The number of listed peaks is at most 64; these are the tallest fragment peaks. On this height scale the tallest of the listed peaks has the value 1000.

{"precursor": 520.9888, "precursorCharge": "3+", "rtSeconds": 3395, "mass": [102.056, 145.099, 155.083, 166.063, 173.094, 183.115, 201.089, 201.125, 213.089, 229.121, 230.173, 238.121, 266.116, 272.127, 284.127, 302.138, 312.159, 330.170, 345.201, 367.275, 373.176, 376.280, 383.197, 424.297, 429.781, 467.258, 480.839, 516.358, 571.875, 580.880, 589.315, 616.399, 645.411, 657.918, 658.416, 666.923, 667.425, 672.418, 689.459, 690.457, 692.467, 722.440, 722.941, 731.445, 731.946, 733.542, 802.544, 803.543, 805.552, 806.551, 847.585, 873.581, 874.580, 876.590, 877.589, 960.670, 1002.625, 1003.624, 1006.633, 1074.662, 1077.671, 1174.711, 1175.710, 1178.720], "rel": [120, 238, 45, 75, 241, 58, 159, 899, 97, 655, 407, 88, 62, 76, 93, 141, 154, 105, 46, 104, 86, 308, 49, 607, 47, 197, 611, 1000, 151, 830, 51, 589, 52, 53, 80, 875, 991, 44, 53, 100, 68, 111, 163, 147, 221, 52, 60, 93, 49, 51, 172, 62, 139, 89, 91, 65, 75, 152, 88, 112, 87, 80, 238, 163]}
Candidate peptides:
1. VETAEAINK[+229.1629]K[+229.1629] 99%
Mods: a TMT 6/10/11-plex tag on K9 and a TMT 6/10/11-plex tag on K10 | Molecular formula: C63[13C]8H123N15[15N]2O21 | Precursor error: +10.1 ppm | Intensity explained: 80% | Cleavages seen: 9 of 9 | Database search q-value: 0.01 | Protein match: Putative cell wall binding repeat 2-containing protein (Dhaf_4483, B8FWI6) | Residues: 139-148 | Organism: Desulfitobacterium hafniense | Neutral mass: 1559.945 Da | Order not fixed by the main ion series: none
Assignments:
102.056 imm E
145.099 internal TA-CO
155.083 internal TA-H2O
173.094 internal TA
201.089 internal AE
201.125 a2
229.121 b2
230.173 whole tag
272.127 internal AEA
284.127 internal ETA-H2O
302.138 internal ETA
312.159 b3-H2O
330.170 b3
367.275 y2++
373.176 internal TAEA
376.280 y1
383.197 b4-H2O
424.297 y3++
480.839 y4++
516.358 y5++
571.875 y6-H2O++
580.880 y6++
616.399 y7++
657.918 y8-H2O++
658.416 y8-NH3++
666.923 y8++
667.425 y8++ 13C
722.440 y9-H2O++
722.941 y9-H2O++ 13C
731.445 y9++
731.946 y9++ 13C
733.542 y2
847.585 y3
960.670 y4

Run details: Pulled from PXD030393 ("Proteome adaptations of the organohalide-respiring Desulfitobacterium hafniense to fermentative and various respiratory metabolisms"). Sample from Desulfitobacterium hafniense DCB-2. Sample conditions: strain: DCB-2; material: cells; extract: OFF-Gel peptide fraction; fraction: 06. Peptides were produced with trypsin as the protease. Data were collected with HCD fragmentation on Orbitrap Fusion Lumos.